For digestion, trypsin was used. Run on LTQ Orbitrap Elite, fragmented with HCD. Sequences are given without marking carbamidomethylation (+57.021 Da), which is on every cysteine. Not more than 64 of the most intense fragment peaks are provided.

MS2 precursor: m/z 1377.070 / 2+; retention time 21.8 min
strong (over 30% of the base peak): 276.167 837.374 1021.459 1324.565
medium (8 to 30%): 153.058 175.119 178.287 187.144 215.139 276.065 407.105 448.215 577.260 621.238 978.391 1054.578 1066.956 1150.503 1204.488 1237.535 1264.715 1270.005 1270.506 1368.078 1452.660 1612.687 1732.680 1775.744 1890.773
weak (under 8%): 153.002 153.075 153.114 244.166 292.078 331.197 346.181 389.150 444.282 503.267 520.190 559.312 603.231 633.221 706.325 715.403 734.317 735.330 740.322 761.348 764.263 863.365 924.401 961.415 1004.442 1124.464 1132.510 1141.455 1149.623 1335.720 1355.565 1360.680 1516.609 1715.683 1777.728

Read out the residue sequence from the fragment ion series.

The precursor appears at m/z 1377.070 with charge 2+; its neutral mass is 2752.125 Da.

y ladder, read from the C-terminal end, beginning with water plus a proton (19.018):
y1 175.119: +156.101 = R
y2 276.167: +101.048 = T
y4 448.215: +172.048 = a gap that fits D + G (order open)
y5 577.260: +129.045 = E
y6 740.322: +163.062 = Y
y7 837.374: +97.052 = P
y8 924.401: +87.027 = S
y9 1021.459: +97.058 = P
y10 1150.503: +129.044 = E
y11 1237.535: +87.032 = S
y12 1324.565: +87.030 = S
y13 1452.660: +128.095 = K
y14 1612.687: +160.027 = C(+57.02)
y15 1775.744: +163.057 = Y
y16 1890.773: +115.029 = D
Gap from the last y ion to MH+: 862.36 = an unresolved gap

For the b series, read from the N-terminus and start from a proton (1.007):
b2 215.139: +214.132 = a gap that fits L/I + T (order open)
b3 346.181: +131.042 = M
b5 621.238: +275.057 = a gap that fits C(+57.02) + D (order open)
b6 734.317: +113.079 = L/I
b7 863.365: +129.048 = E
b8 978.391: +115.026 = D
b9 1141.455: +163.064 = Y
b ion 1516.609: +375.154 = an unresolved gap
b ion 1732.680: +216.071 = a gap that fits D + T, or E + S (order open)

Sequence with mass gaps: <214.132>M<275.057>LEDYCKSSEPSPYE<172.048>TR. Read L as L or I.

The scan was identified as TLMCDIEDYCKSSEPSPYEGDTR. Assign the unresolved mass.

The gap of 214.132 is TL, calculated 214.132.
The gap of 275.057 is C(+57.02)D, calculated 275.058.
The gap of 172.048 is GD, calculated 172.048.
The whole peptide comes to 2752.130 Da, against 2752.125 measured.

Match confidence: 0.99
Explained peaks: 1021.459 y9, 276.167 y2, 1324.565 y12, 837.374 y7, 448.215 y4, 1237.535 y11, 1270.506 y21^2+ isotope, 215.139 b2, 621.238 b5, 407.105 internal MCD, 1612.687 y14, 1368.078 p-H2O^2+, 1775.744 y15, 978.391 b8, 1732.680 b14, 1150.503 y10, 1452.660 y13, 187.144 a2, 577.260 y5, 175.119 y1, 1204.488 y20^2+, 1270.005 y21^2+, 1066.956 y18^2+, 1890.773 y16, 276.065 internal CD, 1516.609 b12, 924.401 y8, 389.150 internal CDI, 1124.464 y19^2+, 292.078 internal MC, 603.231 b5-H2O, 863.365 b7, 346.181 b3, 520.190 internal LMCD, 1141.455 b9, 706.325 a6, 740.322 y6, 734.317 b6, 1004.442 y9-NH3